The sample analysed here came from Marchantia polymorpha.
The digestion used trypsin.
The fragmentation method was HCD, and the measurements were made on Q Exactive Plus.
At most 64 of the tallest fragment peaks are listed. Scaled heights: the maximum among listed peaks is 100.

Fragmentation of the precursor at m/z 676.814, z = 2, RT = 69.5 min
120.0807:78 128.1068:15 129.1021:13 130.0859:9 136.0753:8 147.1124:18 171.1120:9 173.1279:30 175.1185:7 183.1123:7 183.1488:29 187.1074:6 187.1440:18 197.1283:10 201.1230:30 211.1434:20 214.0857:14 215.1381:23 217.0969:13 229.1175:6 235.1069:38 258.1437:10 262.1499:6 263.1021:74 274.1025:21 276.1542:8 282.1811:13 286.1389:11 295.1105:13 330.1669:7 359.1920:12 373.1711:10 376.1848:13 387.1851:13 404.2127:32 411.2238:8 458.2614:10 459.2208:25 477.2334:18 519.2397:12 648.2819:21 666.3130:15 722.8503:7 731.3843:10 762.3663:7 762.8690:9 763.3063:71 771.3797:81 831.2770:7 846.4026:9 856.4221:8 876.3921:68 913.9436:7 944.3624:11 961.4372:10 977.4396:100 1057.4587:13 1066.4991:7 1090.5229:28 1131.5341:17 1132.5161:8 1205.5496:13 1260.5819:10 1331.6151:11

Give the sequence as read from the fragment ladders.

With a charge of 2+, the precursor at m/z 676.814 amounts to 1351.613 Da as a neutral molecule.

The y ions, taken from the C-terminus, build up from water plus a proton (19.018):
y1 147.1124: +128.0946 = K
y2 276.1542: +129.0418 = E
y(n) 404.2127: +128.0585 = a gap that fits Q, or A + G (order open)
y(n) 519.2397: +115.0270 = D
y(n) 648.2819: +129.0422 = E
y(n) 763.3063: +115.0244 = D
y(n) 876.3921: +113.0858 = L/I
y(n) 977.4396: +101.0475 = T
y(n) 1090.5229: +113.0833 = L/I
y(n) 1205.5496: +115.0267 = D
Taking the last y ion from MH+ leaves 147.07 = F

The b series goes from the N-terminus, and its starting value is a proton (1.007):
b2 263.1021: +262.0948 = a gap that fits D + F, or M + M (order open)
b3 376.1848: +113.0827 = L/I
b4 477.2334: +101.0486 = T

From these steps alone: FDLTLDED[gap 128.0585]EK. L is written for L/I.

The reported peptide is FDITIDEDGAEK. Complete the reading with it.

128.0585: GA, 128.059 by calculation
Calculated mass 1351.614 Da; observed 1351.613 Da.

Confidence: 0.99
Annotation:
120.0807 → imm F
129.1021 → y(1)-H2O
130.0859 → y(1)-NH3
147.1124 → y(1)
187.1440 → IT-CO internal
197.1283 → IT-H2O internal
215.1381 → IT internal
229.1175 → DI internal
235.1069 → a(2)
258.1437 → y(2)-H2O
263.1021 → b(2)
276.1542 → y(2)
330.1669 → y(3)-NH3
376.1848 → b(3)
387.1851 → y(4)-NH3
404.2127 → y(4)
459.2208 → b(4)-H2O
477.2334 → b(4)
519.2397 → y(5)
648.2819 → y(6)
763.3063 → y(7)
876.3921 → y(8)
977.4396 → y(9)
1090.5229 → y(10)
1205.5496 → y(11)
Probably mixed in: VTDGLPLAEGLDDGRDQQK [z=3] - b(2) 201.1230, b(4) 373.1711, y(7) 846.4026, y(8) 961.4372, y(10) 1131.5341, y(11) 1260.5819, y(12) 1331.6151